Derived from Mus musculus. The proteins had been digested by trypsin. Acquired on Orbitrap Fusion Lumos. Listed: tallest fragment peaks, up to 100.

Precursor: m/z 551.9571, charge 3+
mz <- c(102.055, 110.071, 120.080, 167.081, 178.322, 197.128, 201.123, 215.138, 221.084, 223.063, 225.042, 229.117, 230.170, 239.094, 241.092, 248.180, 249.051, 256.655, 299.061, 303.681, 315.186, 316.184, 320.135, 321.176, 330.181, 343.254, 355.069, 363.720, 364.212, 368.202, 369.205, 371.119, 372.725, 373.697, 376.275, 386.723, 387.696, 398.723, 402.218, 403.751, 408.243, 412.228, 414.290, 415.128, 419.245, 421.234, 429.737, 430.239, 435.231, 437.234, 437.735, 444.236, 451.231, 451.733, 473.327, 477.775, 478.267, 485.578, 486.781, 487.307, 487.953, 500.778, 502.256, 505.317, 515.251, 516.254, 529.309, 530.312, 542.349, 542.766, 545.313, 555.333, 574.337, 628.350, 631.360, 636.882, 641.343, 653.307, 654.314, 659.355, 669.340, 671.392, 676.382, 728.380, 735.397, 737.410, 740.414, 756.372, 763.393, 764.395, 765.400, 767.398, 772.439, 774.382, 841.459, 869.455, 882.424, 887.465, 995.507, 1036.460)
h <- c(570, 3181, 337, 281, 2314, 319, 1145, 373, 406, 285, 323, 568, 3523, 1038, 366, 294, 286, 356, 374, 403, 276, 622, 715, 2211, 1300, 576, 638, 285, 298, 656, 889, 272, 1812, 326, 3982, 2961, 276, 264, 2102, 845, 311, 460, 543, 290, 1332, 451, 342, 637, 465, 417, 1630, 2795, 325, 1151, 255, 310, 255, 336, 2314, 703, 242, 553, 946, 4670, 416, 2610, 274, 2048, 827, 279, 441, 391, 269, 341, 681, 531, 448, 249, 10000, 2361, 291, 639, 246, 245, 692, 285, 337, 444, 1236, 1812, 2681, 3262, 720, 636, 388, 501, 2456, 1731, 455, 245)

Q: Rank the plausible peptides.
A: GDK(tmt)ELDLC(mmts)EK(tmt) - 99%

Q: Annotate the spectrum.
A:
- 102.055: Imm-E
- 201.123: int(LD-CO)
- 229.117: int(LD)
- 230.170: cleaved tag
- 256.655: b3-H2O 2+
- 321.176: b4-H2O 2+
- 330.181: b4 2+
- 376.275: y1
- 386.723: b5 2+
- 435.231: b6-H2O 2+
- 444.236: b6 2+
- 487.307: y2-H2O
- 500.778: b7 2+
- 505.317: y2
- 530.312: b3
- 631.360: a4
- 641.343: b4-H2O
- 654.314: y3
- 659.355: b4
- 767.398: y4
- 772.439: b5
- 869.455: b6-H2O
- 882.424: y5
- 887.465: b6
- 995.507: y6

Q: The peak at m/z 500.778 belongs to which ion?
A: m/z 500.778: b7 2+, the first 7 residues (GDKELDL), charge 2+.

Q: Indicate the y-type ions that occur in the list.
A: y1, y2, y3, y4, y5 and y6.

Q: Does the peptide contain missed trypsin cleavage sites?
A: Uncut after K3; total 1.

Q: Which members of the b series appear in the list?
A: b3, b4, b5, b6 and b7.